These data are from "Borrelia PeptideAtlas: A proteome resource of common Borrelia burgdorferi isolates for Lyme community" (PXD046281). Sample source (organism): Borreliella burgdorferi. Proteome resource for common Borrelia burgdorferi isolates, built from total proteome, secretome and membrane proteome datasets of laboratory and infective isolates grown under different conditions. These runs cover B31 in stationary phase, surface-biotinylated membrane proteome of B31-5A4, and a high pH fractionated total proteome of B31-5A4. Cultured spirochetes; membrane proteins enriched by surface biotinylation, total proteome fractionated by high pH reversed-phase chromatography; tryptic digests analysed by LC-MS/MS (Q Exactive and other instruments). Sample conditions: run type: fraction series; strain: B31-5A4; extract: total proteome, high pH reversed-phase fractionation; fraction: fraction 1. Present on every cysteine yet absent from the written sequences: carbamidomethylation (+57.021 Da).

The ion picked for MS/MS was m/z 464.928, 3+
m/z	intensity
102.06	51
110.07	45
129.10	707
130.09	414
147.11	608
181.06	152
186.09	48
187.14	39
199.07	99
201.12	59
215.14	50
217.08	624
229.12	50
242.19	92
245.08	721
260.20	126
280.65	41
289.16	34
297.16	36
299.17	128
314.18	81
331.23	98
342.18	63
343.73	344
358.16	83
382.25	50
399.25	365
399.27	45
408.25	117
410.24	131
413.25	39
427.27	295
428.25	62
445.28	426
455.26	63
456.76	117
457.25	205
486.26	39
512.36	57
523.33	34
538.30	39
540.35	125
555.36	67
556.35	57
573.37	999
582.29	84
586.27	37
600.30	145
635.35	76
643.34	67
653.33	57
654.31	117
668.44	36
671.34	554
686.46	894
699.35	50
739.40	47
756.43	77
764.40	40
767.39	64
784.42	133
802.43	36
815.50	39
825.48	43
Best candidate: LNRAT[+79.9663]AILEAIK, very high
Chemical formula: C58H106N17O20P | Monoisotopic mass: 1391.7538 Da
Ion assignments: [(102.06, "imm(E)"), (129.10, "y1-18"), (130.09, "y1-17"), (147.11, "y1"), (242.19, "y2-18"), (260.20, "y2"), (331.23, "y3"), (343.73, "y6^2+"), (455.26, "b4"), (538.30, "b5-98"), (555.36, "y5-18"), (556.35, "y5-17"), (573.37, "y5"), (668.44, "y6-18"), (686.46, "y6")]